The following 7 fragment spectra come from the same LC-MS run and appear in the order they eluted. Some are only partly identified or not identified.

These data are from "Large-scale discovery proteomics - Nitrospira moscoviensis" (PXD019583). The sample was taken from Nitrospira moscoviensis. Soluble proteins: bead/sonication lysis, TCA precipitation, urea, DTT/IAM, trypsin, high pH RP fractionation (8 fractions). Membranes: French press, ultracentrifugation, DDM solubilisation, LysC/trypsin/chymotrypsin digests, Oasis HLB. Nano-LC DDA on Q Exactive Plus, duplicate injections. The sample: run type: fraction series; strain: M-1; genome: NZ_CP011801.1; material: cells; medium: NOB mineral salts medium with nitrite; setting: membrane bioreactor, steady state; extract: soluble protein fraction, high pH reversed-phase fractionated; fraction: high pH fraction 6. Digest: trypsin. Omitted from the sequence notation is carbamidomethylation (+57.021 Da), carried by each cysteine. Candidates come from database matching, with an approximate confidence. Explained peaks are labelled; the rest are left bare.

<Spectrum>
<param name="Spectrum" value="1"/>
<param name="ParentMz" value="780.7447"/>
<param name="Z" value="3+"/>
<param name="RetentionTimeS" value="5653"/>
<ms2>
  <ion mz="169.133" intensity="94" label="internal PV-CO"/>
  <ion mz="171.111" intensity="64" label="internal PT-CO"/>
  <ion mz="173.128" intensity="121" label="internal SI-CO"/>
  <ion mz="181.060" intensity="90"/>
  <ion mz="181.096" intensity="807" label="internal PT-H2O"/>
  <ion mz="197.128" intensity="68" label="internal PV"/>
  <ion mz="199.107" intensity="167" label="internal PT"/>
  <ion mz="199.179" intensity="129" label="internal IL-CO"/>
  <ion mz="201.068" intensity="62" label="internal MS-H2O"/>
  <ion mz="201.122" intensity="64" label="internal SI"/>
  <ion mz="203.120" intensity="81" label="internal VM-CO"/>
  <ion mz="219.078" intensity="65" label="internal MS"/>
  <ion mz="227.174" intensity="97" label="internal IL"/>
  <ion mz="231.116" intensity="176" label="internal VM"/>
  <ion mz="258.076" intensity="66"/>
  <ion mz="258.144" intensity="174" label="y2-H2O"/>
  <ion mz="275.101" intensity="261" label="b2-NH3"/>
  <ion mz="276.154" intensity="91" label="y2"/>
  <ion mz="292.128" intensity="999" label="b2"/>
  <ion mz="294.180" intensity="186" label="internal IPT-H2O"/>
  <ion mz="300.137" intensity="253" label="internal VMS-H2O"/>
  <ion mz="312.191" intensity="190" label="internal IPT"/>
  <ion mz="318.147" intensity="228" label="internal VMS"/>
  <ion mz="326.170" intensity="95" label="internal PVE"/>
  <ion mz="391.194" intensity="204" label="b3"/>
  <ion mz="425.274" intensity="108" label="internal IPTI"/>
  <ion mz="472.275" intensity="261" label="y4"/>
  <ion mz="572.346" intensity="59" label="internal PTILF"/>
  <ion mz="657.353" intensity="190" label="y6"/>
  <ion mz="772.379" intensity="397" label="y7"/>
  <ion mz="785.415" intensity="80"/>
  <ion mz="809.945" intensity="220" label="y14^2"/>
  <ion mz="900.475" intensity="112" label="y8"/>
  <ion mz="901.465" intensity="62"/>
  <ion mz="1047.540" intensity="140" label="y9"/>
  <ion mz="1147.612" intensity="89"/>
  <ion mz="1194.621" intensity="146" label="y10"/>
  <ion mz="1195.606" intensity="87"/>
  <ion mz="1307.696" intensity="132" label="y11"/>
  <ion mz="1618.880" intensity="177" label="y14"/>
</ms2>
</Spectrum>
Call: YQVMSIPTILFFKN[Deamidated]GQPVEK
Posterior probability: 99%
Could also be: none in contention

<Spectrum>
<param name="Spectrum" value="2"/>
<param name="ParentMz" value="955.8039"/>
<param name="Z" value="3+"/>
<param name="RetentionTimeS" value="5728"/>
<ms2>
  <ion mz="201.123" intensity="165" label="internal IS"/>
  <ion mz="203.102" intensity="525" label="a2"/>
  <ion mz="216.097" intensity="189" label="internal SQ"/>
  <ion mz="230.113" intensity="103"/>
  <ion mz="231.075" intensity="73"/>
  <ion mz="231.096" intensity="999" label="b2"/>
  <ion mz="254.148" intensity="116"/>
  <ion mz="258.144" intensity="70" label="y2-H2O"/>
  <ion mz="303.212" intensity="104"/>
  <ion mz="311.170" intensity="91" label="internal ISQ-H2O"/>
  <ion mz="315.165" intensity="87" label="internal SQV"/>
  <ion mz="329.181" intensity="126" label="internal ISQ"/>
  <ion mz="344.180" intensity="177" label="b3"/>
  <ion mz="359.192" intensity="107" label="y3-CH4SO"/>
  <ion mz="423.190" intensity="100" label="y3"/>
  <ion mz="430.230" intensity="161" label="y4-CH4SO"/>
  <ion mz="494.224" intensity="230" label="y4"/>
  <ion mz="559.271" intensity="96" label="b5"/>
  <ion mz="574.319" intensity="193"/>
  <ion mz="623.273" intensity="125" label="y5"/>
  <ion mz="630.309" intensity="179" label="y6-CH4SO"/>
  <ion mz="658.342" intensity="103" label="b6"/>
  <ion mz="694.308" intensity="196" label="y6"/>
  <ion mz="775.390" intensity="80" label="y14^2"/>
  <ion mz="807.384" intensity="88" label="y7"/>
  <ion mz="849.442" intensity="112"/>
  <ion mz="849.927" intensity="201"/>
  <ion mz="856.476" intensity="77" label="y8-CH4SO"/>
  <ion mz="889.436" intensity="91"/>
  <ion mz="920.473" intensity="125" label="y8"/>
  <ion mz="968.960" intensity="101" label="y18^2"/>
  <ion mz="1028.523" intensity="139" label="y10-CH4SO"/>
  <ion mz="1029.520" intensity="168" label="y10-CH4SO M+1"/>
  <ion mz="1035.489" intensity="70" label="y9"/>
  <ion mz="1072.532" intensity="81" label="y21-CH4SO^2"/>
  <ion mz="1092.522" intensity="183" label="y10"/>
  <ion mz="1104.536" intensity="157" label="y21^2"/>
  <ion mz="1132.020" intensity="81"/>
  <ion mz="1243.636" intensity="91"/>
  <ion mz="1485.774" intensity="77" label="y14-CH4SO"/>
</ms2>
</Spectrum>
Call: TEISQVGTISANN[Deamidated]DKTIGDLIAEAM[Oxidation]EK
Posterior probability: 55%
Could also be: TEISQVGTISAN[Deamidated]NDKTIGDLIAEAM[Oxidation]EK (prob. 35%); another sequence or form (prob. 10%)
Same sequence; the site is what is uncertain.

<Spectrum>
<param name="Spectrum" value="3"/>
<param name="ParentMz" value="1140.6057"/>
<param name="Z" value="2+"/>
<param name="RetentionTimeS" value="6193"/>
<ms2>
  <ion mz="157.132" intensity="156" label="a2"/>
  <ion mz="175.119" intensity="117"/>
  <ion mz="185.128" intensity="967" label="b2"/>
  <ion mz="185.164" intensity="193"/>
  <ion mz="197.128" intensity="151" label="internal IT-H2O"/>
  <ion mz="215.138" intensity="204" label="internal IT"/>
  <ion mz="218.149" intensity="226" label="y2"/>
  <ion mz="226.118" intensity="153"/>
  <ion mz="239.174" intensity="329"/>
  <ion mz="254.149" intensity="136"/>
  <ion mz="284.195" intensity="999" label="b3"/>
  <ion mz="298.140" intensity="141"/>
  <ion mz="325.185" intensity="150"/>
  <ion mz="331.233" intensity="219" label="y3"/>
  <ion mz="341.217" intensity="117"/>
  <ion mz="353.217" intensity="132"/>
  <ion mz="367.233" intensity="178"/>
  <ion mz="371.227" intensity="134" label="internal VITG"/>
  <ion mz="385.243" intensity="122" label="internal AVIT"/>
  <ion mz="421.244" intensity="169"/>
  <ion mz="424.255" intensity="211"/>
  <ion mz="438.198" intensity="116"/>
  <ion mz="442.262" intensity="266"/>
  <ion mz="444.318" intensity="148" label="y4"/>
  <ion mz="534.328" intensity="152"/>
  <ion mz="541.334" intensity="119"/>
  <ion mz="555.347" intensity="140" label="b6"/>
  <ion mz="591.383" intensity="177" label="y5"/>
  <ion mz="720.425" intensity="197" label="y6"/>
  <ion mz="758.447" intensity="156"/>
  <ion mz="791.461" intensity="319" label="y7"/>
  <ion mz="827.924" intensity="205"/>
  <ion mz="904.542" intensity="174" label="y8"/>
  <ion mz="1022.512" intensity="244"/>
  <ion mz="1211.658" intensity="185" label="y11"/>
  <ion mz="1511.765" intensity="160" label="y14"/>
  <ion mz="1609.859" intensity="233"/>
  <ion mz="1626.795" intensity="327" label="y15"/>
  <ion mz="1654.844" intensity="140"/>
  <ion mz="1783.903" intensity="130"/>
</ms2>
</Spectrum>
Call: IAVITGVN[Deamidated]GQDGSYLAEFLLAK
Posterior probability: 90%
Could also be: none in contention

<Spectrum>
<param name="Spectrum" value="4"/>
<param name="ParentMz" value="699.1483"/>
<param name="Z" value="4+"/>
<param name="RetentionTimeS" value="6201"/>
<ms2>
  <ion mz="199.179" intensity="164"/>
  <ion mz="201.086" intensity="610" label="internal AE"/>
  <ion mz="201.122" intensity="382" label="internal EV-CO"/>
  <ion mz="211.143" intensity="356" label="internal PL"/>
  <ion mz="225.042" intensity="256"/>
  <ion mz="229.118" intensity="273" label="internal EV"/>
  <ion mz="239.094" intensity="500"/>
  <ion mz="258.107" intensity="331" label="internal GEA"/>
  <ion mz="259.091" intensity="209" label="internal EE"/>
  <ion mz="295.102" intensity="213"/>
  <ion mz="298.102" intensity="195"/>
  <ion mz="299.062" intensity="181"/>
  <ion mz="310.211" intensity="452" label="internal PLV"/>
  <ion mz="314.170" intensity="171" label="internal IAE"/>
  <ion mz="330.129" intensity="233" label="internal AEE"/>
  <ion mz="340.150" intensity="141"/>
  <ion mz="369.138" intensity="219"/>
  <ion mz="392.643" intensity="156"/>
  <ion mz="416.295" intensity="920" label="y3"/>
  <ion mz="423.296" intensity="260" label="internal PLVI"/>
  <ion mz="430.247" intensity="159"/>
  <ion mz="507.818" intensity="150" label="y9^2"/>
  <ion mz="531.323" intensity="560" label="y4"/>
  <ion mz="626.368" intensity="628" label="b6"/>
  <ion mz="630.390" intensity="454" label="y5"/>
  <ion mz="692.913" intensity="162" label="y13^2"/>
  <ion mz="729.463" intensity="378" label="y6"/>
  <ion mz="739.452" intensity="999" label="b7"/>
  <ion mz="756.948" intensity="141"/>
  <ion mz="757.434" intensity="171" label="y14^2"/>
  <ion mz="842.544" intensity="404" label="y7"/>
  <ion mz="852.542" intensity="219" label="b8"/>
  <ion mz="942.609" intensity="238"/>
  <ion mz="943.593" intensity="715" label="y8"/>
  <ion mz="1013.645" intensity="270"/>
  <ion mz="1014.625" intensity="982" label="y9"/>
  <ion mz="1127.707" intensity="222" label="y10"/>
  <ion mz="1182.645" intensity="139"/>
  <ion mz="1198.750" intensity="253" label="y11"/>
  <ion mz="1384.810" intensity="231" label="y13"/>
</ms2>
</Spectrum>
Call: MGKPLVIIAEEVEGEALATLVVN[Deamidated]KLR
Posterior probability: 98%
Could also be: none in contention

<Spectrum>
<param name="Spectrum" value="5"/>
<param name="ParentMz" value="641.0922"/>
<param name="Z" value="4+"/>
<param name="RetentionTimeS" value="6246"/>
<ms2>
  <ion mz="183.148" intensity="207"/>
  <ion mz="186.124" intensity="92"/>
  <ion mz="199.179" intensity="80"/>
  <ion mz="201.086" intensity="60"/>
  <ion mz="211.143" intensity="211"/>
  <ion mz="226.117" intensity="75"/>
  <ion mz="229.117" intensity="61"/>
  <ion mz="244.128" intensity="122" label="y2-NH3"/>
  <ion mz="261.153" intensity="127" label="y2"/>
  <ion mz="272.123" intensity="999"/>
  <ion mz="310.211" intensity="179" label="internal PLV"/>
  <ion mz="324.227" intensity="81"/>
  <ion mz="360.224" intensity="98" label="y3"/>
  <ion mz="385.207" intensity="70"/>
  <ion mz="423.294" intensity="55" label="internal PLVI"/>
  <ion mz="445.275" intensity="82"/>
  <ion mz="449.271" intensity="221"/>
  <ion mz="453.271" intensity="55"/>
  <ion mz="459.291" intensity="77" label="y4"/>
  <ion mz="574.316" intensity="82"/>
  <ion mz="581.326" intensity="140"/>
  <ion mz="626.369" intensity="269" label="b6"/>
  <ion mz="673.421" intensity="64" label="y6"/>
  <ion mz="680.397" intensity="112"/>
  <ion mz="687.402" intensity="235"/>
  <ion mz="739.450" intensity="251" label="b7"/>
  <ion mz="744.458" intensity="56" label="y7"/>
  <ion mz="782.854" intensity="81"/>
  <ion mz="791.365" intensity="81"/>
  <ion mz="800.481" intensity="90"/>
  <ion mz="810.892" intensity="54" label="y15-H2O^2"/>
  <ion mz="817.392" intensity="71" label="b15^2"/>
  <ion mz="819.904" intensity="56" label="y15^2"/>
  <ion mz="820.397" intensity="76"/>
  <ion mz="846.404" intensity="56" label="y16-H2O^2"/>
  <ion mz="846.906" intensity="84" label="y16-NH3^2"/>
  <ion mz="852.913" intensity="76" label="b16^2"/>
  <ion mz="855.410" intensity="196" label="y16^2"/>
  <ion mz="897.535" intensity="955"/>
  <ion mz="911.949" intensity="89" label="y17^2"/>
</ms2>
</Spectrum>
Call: MGKPLVIIAEEVEGEALATLVVNK plus a calcium ion in place of two protons (+37.947 Da), site not determined
Posterior probability: 40%
Could also be: another sequence or form (prob. 60%)

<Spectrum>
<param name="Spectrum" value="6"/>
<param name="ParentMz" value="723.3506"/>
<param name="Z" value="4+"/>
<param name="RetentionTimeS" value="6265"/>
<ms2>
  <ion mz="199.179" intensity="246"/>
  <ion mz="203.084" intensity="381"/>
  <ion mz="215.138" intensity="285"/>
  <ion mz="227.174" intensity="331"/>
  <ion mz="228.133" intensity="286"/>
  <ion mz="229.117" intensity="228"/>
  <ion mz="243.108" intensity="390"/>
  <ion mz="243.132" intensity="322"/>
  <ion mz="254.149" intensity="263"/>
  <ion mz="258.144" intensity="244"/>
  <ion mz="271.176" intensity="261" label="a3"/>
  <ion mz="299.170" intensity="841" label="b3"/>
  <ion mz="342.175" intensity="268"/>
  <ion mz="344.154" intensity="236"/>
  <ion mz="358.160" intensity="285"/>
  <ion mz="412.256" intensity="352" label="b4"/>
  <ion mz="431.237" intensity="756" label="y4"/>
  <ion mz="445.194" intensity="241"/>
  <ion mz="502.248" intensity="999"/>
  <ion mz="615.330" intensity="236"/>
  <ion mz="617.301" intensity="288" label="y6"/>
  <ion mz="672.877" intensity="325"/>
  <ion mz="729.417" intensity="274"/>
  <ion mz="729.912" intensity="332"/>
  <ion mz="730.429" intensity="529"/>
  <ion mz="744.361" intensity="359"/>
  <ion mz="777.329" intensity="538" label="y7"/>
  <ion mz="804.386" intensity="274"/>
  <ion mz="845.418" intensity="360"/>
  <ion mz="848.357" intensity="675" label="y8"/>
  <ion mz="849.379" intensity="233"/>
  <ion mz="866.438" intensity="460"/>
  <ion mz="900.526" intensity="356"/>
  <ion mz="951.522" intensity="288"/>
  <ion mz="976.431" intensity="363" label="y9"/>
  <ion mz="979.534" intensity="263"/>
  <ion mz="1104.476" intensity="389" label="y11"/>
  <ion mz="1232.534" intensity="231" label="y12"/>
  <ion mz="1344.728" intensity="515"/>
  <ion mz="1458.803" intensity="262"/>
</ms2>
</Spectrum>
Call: NALLLDDMIDTAGTIVQGAQACADQGAR picked at isotope +2
Posterior probability: 90%
Could also be: none in contention

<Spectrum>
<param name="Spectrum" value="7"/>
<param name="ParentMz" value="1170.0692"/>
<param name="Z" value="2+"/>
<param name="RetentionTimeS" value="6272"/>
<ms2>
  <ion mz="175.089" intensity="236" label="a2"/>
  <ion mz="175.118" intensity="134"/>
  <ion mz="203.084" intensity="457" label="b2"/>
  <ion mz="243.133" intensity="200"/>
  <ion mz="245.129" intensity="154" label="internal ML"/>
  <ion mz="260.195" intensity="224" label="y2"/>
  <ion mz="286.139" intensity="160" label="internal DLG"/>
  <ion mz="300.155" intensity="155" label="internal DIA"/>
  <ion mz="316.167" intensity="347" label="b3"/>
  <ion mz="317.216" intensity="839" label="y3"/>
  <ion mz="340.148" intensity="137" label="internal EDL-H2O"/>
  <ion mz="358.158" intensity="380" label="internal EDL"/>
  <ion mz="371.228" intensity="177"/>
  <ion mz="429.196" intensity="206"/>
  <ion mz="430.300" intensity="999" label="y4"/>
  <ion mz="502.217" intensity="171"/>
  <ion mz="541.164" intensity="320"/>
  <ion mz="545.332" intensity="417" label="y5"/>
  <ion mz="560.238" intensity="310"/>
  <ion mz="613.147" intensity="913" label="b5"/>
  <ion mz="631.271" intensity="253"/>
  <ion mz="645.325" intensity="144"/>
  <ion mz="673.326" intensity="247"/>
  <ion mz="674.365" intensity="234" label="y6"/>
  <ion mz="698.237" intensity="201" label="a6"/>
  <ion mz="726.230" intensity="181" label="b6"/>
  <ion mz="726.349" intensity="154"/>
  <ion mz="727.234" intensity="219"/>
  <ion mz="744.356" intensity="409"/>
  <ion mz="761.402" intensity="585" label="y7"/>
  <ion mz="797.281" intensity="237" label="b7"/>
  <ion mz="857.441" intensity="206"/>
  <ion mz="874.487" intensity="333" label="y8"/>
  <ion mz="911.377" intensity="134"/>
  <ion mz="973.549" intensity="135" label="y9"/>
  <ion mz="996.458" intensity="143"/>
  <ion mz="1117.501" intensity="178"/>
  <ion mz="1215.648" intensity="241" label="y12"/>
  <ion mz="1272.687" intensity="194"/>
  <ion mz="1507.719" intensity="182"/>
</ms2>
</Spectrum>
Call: AMLEDIAILTGGQVISEDLGIK and an iron(III) ion in place of three protons (+52.911 Da), position not fixed by the fragments
Posterior probability: 90%
Could also be: none in contention